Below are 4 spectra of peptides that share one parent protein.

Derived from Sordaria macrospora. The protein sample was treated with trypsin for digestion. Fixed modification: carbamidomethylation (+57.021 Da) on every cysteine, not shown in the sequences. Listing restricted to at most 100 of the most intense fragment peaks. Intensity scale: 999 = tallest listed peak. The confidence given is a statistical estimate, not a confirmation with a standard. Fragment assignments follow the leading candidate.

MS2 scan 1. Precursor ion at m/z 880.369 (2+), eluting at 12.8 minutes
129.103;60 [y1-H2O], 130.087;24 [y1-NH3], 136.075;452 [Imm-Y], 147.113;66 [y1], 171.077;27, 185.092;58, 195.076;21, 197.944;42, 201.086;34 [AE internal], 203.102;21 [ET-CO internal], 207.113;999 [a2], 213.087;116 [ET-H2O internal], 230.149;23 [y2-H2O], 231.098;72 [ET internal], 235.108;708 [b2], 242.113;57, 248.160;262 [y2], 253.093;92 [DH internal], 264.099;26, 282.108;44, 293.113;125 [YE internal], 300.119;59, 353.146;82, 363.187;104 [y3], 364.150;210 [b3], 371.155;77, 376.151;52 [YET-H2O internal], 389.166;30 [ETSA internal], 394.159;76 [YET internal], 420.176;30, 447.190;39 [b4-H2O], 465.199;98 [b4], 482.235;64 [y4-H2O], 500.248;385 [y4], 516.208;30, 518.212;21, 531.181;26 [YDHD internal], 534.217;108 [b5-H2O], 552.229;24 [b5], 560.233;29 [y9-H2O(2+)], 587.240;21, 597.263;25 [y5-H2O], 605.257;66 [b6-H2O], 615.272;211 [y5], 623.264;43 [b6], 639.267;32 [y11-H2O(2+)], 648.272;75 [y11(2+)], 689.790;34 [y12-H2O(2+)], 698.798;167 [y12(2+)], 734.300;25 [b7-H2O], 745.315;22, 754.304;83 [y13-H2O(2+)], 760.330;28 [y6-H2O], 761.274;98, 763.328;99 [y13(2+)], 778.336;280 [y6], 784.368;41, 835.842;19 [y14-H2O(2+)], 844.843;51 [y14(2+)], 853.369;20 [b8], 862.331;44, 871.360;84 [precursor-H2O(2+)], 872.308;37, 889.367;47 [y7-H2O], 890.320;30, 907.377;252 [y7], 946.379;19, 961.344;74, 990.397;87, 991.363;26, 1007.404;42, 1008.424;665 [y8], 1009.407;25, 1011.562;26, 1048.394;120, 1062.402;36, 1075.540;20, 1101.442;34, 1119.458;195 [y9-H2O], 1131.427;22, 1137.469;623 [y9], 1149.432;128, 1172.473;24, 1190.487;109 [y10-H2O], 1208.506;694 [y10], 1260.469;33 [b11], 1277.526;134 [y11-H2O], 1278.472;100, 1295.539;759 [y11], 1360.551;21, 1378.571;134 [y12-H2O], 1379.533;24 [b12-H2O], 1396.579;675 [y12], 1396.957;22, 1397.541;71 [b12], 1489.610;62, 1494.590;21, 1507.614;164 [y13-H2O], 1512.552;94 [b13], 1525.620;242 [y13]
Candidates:
* AYETSAETEYDHDTK: 0.99

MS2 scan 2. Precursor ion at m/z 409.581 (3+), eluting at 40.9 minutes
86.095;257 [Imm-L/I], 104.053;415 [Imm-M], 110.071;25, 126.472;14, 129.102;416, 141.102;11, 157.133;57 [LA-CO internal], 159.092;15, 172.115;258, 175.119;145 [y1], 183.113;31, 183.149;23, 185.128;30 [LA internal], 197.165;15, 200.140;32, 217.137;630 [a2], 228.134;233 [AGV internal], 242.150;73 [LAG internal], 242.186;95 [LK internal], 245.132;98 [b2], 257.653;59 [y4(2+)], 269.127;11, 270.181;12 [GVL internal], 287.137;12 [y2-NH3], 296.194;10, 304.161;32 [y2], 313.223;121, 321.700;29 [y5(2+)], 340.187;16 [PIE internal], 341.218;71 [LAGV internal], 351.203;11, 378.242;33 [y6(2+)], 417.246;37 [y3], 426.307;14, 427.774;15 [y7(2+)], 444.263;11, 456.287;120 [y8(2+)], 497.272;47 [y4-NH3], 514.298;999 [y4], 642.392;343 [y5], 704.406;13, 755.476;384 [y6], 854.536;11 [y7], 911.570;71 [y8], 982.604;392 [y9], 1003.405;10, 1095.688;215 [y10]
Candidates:
* MLAGVLKPIER: 0.99

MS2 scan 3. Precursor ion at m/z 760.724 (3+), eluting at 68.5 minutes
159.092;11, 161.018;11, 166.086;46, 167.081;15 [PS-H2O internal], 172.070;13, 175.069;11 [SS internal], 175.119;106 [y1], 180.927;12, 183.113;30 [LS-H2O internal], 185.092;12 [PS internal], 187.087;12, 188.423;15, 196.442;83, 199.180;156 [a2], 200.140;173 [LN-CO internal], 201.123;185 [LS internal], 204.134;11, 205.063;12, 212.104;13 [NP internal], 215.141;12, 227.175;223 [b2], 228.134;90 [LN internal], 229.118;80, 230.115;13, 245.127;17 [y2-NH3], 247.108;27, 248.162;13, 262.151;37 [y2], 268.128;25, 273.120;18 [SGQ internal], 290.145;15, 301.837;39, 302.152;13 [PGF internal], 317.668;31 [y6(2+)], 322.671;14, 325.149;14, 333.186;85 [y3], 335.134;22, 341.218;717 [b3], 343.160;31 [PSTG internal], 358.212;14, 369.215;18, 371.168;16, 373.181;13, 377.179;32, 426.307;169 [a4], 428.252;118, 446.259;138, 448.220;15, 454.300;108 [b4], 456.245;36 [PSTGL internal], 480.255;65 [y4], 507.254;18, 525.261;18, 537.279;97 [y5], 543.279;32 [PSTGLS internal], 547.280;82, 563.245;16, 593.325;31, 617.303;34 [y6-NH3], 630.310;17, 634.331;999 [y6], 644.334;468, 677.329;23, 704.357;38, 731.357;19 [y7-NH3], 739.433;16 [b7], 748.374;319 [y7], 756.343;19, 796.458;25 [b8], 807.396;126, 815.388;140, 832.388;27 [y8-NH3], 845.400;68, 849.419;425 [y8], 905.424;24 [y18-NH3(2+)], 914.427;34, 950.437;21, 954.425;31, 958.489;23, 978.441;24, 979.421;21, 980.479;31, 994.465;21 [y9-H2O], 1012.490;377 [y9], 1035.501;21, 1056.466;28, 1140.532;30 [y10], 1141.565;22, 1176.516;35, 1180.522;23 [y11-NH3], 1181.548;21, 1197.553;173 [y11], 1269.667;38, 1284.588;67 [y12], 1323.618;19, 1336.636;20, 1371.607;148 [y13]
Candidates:
* LLNIPSTGLSSGQYTNPGFASR: 0.99
Likely interfering peptide: DLYGNIVM[+15.9949]SGGTTM[+15.9949]YPGLSDR (3+), giving 229.118 = b2; 290.145 = y2; 377.179 = y3; 547.280 = y5; 563.245 = b5; 644.334 = y6; 807.396 = y7

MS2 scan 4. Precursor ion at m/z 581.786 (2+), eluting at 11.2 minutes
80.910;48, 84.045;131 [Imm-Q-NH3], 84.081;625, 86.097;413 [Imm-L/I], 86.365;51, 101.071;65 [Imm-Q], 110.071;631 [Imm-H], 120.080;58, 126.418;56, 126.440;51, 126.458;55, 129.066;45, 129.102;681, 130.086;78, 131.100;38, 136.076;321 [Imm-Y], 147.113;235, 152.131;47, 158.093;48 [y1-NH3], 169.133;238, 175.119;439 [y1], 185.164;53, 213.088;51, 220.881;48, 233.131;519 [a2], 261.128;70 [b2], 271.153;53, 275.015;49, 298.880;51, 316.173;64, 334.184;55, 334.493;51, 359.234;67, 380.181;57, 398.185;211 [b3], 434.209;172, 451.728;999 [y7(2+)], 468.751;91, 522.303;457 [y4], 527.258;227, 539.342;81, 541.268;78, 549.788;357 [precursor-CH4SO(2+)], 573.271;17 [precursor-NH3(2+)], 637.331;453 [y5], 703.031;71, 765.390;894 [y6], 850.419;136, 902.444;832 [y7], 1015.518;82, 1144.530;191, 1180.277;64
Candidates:
* M[+15.9949]IHQDYIAR: 0.99

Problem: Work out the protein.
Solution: Uncharacterized protein (SMACR_02208, A0A8S8ZUU3).

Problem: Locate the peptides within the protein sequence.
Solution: MIHQDYIAR (12-20), LLNIPSTGLSSGQYTNPGFASR (36-57), MLAGVLKPIER (249-259), AYETSAETEYDHDTK (338-352).

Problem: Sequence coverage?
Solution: Covered residues: 57/493 (12%).